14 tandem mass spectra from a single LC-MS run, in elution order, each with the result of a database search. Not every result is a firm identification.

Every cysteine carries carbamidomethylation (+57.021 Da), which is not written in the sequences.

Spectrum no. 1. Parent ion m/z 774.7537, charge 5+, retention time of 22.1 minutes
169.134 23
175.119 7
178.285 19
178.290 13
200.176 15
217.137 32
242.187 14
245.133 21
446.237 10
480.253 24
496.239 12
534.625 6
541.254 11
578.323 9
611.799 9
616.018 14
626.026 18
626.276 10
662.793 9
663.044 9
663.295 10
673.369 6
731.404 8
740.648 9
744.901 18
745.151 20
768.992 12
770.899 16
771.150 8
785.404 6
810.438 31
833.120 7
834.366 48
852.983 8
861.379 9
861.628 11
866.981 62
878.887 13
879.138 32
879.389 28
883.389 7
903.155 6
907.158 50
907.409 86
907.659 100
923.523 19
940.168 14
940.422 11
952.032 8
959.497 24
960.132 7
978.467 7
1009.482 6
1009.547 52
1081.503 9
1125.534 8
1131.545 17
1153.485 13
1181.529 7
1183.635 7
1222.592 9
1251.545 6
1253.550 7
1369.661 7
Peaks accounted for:
175.119 y1+
768.992 y19+++
834.366 y21+++
883.389 y22+++
245.133 b2+
1222.592 b11+
611.799 b11++
1369.661 b12+
217.137 a2+
771.150 precursor-H2O^5
Suggested sequence: LMLANGQHEVEFPVDQCM(ox)NFHADNLSLHENGMR
Conf.: 35%
Other contenders: LMLANGQHEVEFPVDQCMNFHADNLSLHENGM(ox)R [25%]; none of these [40%]
The site of the modification is ambiguous.

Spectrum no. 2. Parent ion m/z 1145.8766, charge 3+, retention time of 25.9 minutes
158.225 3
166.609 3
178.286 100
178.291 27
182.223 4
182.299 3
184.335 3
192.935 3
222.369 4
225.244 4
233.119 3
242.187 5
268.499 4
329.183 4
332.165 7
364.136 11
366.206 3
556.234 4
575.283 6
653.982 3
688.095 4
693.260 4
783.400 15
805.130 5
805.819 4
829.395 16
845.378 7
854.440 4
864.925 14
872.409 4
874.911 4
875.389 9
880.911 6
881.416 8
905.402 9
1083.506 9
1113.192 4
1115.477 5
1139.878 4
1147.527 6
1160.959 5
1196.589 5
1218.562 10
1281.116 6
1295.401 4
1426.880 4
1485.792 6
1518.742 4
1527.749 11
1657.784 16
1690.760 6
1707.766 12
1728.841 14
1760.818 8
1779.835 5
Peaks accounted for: no ion series assigned
Suggested sequence: unassigned

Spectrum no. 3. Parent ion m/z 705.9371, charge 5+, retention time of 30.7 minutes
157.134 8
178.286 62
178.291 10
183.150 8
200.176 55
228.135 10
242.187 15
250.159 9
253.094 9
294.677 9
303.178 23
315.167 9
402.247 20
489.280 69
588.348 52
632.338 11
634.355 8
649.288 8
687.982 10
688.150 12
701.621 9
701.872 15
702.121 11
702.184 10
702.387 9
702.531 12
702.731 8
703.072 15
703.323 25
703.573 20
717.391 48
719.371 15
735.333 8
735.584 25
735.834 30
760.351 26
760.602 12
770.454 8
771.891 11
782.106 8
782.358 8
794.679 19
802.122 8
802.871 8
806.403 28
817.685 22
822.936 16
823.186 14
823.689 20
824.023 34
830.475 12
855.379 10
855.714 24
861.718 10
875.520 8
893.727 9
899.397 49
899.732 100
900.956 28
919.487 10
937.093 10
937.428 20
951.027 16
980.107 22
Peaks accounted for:
303.178 y3+
402.247 y4+
489.280 y5+
588.348 y6+
294.677 y6++
717.391 y7+
830.475 y8+
253.094 b2+
794.679 b20+++
823.689 b21+++
899.397 b23+++
937.093 b24+++
980.107 b25+++
702.531 precursor-NH3^5
228.135 internal VAG
315.167 internal DAK
702.731 precursor-NH3^5 isotope
824.023 b21+++ isotope
899.732 b23+++ isotope
937.428 b24+++ isotope
Suggested sequence: DHTSDQLHEEFDAKDNQELESLNIEVSVAGR
Conf.: 90%
Bond coverage: 9 of 30
Order not shown by the fragments: D1-H2, T3-E20, L22-N23, A29-R31

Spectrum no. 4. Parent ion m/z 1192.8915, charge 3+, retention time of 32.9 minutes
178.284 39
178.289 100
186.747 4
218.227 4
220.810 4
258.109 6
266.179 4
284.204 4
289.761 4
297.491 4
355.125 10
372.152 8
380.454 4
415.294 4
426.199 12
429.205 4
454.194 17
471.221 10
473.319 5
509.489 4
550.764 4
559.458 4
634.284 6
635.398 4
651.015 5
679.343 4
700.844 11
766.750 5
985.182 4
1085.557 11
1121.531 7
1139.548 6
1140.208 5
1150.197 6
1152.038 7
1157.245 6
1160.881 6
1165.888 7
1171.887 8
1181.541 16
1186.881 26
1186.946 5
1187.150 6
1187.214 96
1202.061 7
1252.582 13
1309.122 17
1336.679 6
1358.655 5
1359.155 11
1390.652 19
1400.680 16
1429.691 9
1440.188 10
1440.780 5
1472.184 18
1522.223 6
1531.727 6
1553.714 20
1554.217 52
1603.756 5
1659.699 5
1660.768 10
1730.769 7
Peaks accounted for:
473.319 y4+
1085.557 y10+
1400.680 y13+
700.844 y13++
1531.727 y14+
1202.061 y21++
1252.582 y22++
1309.122 y23++
1390.652 y24++
1472.184 y25++
1553.714 y26++
1150.197 y29+++
258.109 b2+
372.152 b3+
471.221 b4+
634.284 b5+
1336.679 y13-CH4SO+
1358.655 y24-CH4SO++
1440.188 y25-CH4SO++
355.125 b3-NH3+
454.194 b4-NH3+
1186.881 precursor-H2O+++
1187.214 precursor-NH3+++
426.199 internal VYY
1359.155 y24-CH4SO++ isotope
1554.217 y26++ isotope
Suggested sequence: QENVYYYITTLNENYHMPAM(ox)PEGAEEGIRK
Conf.: 90%
Bond coverage: 13 of 29
Order not shown by the fragments: T10-H16, P18-M20, P21-E26, G27-K30

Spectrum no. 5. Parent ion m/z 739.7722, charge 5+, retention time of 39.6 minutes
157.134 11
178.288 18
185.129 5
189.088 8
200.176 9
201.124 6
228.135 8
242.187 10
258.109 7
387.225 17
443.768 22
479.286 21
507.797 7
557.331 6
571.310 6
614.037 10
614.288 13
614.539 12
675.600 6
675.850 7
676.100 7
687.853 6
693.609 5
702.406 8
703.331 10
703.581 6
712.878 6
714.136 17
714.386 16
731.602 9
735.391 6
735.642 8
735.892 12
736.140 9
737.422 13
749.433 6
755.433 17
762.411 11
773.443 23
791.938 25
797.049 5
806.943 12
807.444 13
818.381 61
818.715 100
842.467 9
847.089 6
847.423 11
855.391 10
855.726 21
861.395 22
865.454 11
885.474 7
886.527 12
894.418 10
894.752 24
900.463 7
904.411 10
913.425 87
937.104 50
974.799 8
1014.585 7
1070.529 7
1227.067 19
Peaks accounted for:
842.467 y7+
904.411 y15++
1227.067 y20++
818.381 y20+++
861.395 y21+++
894.418 y22+++
913.425 y23+++
937.104 y24+++
974.799 y25+++
189.088 b2+
702.406 b7+
773.443 b8+
886.527 b9+
1014.585 b11+
258.109 b3-H2O+
571.310 b6-H2O+
755.433 b8-H2O+
228.135 internal AGV
818.715 y20+++ isotope
894.752 y22+++ isotope
Suggested sequence: TSSLSILAIAGVEPYQEKPGEEYM(ox)NEAQLAHFR
Conf.: 90%
Bond coverage: 10 of 32
Order not shown by the fragments: T1-S2, S3-L7, P14-K18, P19-E26, A27-R33

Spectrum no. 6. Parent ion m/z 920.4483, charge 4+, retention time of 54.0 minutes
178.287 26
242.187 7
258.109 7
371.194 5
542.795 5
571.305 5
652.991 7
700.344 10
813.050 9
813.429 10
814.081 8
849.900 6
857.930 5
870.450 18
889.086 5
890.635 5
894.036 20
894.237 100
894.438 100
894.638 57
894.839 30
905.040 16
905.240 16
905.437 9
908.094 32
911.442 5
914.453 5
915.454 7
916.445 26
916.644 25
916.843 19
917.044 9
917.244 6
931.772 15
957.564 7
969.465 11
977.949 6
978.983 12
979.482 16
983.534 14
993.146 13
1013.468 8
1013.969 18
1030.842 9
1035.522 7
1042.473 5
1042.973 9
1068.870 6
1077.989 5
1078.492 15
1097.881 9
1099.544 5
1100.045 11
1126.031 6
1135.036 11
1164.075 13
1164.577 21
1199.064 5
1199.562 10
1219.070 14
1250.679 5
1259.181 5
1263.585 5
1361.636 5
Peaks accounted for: no ion series assigned
Suggested sequence: no peptide assigned

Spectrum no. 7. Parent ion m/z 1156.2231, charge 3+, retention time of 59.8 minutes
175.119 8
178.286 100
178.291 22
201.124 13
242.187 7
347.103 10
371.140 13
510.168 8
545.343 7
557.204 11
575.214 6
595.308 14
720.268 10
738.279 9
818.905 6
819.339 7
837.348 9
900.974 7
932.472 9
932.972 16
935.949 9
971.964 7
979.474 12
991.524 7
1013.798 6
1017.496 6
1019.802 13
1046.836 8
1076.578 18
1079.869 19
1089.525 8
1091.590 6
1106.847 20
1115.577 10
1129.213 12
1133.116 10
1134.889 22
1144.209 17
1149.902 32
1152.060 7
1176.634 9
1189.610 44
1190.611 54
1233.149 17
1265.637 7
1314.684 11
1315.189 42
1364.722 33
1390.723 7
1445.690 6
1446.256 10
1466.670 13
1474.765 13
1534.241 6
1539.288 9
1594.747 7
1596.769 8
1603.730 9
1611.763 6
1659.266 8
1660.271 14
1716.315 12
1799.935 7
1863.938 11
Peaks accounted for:
175.119 y1+
545.343 y5+
1091.590 y10+
1596.769 y15+
1863.938 y18+
932.472 y18++
1089.525 y31+++
201.124 b2+
1466.670 b14+
1603.730 b15+
935.949 b18++
1799.935 y18-CH4SO+
1594.747 b31-NH3++
1134.889 precursor-CH4SO+++
932.972 y18++ isotope
Suggested sequence: SLEANNGHDGTWIAHPGLADTAM(ox)AVFNDILGSR
Conf.: 60%
Other contenders: none of these [40%]

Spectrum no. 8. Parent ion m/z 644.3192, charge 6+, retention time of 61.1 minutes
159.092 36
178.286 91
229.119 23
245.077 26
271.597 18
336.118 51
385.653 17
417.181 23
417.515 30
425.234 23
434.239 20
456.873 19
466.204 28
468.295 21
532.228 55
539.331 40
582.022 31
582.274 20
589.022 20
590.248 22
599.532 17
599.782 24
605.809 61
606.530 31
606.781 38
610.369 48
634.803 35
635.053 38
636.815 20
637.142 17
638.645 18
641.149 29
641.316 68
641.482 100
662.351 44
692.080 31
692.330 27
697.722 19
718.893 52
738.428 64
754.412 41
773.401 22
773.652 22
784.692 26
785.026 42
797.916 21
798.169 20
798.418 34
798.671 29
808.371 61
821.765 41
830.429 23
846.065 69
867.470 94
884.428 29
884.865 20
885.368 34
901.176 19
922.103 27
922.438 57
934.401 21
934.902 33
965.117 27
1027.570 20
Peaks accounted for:
468.295 y4+
539.331 y5+
610.369 y6+
738.428 y7+
867.470 y8+
434.239 y8++
605.809 y11++
662.351 y12++
718.893 y13++
754.412 y14++
697.722 y19+++
821.765 y22+++
884.428 b23+++
425.234 y8-H2O++
641.316 precursor-H2O^6
641.482 precursor-NH3^6
159.092 W immonium
Suggested sequence: MSMGHEVVGHWFNEEVKENLALLDEVEQAAHALK
Conf.: 90%
Bond coverage: 11 of 33
Order not shown by the fragments: M1-F12, N13-E15, V16-L20, D24-V26, H31-K34

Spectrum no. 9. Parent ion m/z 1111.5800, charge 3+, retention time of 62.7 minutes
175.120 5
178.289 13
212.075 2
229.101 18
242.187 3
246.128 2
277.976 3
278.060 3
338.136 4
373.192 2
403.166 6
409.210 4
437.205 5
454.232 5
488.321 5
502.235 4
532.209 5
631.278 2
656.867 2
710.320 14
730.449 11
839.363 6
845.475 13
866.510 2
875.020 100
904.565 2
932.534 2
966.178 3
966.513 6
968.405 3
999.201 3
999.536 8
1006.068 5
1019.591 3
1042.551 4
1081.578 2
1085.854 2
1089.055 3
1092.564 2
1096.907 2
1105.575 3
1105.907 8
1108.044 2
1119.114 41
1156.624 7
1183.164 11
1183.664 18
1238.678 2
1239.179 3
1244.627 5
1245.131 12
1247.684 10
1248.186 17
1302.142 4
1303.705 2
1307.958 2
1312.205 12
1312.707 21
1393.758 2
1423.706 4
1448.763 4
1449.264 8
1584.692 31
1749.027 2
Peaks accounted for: no ion series assigned
Suggested sequence: unassigned

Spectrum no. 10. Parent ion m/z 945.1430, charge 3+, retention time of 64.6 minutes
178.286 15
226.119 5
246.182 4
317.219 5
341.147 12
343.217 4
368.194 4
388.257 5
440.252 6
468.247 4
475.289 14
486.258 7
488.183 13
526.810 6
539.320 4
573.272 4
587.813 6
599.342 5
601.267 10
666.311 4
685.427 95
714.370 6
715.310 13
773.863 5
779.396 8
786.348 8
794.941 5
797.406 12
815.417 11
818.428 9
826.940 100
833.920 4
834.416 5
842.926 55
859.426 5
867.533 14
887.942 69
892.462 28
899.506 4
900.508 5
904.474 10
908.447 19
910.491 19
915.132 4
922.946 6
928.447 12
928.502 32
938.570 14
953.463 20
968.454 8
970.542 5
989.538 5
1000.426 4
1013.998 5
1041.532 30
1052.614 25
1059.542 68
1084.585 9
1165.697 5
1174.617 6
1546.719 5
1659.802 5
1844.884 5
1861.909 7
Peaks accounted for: no ion series assigned
Suggested sequence: no peptide assigned

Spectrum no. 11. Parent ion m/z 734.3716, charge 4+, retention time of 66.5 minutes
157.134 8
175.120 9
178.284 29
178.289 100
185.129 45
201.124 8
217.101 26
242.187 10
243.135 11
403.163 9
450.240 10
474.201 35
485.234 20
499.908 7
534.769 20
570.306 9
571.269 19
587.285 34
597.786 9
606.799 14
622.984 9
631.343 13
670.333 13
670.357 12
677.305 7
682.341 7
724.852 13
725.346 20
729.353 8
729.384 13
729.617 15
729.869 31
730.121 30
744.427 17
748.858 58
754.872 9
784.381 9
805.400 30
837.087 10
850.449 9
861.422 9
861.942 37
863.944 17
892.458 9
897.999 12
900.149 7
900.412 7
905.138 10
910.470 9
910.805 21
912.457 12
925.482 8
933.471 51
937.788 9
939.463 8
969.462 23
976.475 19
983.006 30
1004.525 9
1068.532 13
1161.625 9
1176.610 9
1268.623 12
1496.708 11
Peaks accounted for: no ion series assigned
Suggested sequence: no confident match

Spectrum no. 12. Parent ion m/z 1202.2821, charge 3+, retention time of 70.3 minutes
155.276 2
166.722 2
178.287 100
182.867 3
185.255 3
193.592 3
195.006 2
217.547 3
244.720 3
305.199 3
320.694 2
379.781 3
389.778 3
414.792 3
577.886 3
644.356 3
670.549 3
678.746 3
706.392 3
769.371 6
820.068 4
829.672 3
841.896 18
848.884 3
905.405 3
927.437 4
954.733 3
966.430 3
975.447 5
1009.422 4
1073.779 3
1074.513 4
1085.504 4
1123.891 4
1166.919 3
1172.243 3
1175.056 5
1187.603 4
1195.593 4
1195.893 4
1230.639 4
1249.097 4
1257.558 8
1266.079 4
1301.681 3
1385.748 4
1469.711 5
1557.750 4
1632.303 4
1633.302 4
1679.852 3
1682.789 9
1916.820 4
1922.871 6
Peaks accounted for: no ion series assigned
Suggested sequence: unidentified

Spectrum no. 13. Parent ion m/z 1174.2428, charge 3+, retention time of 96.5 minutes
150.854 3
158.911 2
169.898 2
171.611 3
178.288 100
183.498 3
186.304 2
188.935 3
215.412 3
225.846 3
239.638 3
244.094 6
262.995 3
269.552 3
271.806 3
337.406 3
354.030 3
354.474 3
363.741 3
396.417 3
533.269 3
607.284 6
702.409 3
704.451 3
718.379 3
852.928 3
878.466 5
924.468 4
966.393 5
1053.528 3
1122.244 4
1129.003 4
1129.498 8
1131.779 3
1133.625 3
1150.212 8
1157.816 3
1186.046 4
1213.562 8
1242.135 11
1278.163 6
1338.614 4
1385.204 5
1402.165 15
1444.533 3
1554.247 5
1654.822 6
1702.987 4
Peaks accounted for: no ion series assigned
Suggested sequence: none found

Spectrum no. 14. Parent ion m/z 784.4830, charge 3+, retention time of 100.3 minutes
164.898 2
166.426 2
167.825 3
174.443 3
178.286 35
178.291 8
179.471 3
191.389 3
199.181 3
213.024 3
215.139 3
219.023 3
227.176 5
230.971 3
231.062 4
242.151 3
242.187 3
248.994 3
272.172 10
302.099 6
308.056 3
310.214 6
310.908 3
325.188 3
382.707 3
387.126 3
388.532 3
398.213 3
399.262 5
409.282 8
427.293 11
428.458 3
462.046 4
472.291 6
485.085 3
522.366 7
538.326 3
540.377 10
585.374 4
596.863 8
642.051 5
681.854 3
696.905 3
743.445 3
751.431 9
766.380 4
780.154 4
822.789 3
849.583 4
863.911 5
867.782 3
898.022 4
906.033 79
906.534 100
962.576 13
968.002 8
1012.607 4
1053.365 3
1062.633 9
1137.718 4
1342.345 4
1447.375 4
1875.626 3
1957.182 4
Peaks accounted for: no ion series assigned
Suggested sequence: unidentified

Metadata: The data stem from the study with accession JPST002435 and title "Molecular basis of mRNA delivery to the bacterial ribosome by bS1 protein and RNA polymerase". Biological source: Escherichia coli. Whole-cell cross-linking of E. coli, RpoB pull-down, digestion, peptide size-exclusion chromatography fractionation; LC-MS/MS on Orbitrap Fusion Lumos. Recorded for this sample: fraction: peptide SEC fraction 6. Digestion protease: trypsin. Acquisition details: instrument Orbitrap Fusion Lumos, fragmentation HCD.